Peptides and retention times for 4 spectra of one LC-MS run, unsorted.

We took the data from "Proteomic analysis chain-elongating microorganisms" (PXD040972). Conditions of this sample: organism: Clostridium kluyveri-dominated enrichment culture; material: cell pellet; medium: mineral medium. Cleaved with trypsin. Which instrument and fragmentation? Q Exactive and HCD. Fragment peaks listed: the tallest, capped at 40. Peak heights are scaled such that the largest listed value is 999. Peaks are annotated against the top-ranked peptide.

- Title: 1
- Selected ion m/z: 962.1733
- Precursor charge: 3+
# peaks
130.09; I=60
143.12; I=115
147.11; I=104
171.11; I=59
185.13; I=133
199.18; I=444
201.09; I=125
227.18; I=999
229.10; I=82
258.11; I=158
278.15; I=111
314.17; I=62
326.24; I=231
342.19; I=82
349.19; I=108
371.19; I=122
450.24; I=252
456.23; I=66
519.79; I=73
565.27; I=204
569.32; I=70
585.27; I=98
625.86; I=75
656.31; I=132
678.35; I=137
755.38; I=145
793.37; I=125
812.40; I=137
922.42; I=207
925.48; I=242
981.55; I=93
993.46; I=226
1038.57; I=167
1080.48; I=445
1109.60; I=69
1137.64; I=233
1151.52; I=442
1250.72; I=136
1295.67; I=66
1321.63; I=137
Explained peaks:
147.11: y1
278.15: y2
349.19: y3
450.24: y4
565.27: y5
678.35: y6
793.37: y7
922.42: y8
993.46: y9
1151.52: y11
1321.63: y13
227.18: b2
326.24: b3
981.55: b9
1137.64: b11
1250.72: b12
130.09: y1-NH3
199.18: a2
143.12: internal AV-CO
171.11: internal AV
185.13: internal LA
201.09: internal EA
229.10: internal PM
258.11: internal AEG
342.19: internal PMI
371.19: internal LAEG
456.23: internal PMIN
585.27: internal PMINE
656.31: internal PMINEA
Putative peptide: ILVPMINEAVGILAEGIASAEDIDTAMK
How sure: 95%
Eluted at 154.3 min

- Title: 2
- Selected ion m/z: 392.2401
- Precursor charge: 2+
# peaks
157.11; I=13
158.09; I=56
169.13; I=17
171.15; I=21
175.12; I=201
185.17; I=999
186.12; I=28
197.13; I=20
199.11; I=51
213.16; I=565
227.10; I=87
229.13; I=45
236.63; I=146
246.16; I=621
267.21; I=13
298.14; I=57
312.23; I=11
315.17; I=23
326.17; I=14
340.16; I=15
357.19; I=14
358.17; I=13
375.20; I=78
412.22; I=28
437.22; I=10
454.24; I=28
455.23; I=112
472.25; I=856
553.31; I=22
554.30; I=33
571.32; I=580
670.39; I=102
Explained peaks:
175.12: y1
246.16: y2
375.20: y3
472.25: y4
236.63: y4^2
571.32: y5
670.39: y6
213.16: b2
312.23: b3
157.11: y1-H2O
158.09: y1-NH3
229.13: y2-NH3
357.19: y3-H2O
358.17: y3-NH3
454.24: y4-H2O
455.23: y4-NH3
553.31: y5-H2O
554.30: y5-NH3
185.17: a2
169.13: internal VP-CO
197.13: internal VP
199.11: internal PE-CO
227.10: internal PE
298.14: internal PEA
326.17: internal VPE
Putative peptide: LVVPEAR
How sure: 99%
Eluted at 26.6 min

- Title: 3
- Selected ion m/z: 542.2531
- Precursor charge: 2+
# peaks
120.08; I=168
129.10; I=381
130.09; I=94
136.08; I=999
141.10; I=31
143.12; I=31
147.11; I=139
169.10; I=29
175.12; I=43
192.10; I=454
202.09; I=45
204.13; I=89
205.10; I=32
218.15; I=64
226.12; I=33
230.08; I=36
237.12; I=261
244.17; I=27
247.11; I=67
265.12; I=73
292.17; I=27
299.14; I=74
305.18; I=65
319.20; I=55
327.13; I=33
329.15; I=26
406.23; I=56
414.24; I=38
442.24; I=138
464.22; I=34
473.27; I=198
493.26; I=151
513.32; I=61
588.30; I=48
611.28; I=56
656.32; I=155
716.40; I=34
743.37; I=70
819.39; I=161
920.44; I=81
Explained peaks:
147.11: y1
218.15: y2
319.20: y3
406.23: y4
493.26: y5
656.32: y6
819.39: y7
920.44: y8
265.12: b2
129.10: y1-H2O
130.09: y1-NH3
247.11: b2-H2O
237.12: a2
299.14: internal YY-CO
327.13: internal YY
136.08: Y immonium
Putative peptide: YTYYSSTAK
How sure: 99%
Eluted at 22.1 min

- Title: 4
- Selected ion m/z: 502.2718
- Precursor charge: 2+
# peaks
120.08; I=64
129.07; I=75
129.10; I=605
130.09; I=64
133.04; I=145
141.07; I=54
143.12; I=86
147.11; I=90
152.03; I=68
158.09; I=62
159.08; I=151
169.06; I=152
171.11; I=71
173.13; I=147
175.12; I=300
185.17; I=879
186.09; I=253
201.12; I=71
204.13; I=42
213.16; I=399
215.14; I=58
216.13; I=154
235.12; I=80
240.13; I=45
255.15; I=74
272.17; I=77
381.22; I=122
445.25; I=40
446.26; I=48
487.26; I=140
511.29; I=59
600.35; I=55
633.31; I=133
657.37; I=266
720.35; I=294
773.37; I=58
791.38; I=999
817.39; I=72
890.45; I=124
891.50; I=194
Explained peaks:
175.12: y1
445.25: y4
633.31: y6
720.35: y7
791.38: y8
890.45: y9
213.16: b2
158.09: y1-NH3
773.37: y8-H2O
185.17: a2
141.07: internal AS-H2O
143.12: internal VA-CO
159.08: internal AS
171.11: internal VA
186.09: internal GQ
Putative peptide: IVASMGQAAR
How sure: 99%
Probable second peptide in the scan: DAC(cam)GLTNPR/2 at m/z 502.24, with y2 272.17, y4 487.26, y5 600.35, y6 657.37, y7 817.39
Eluted at 20.7 min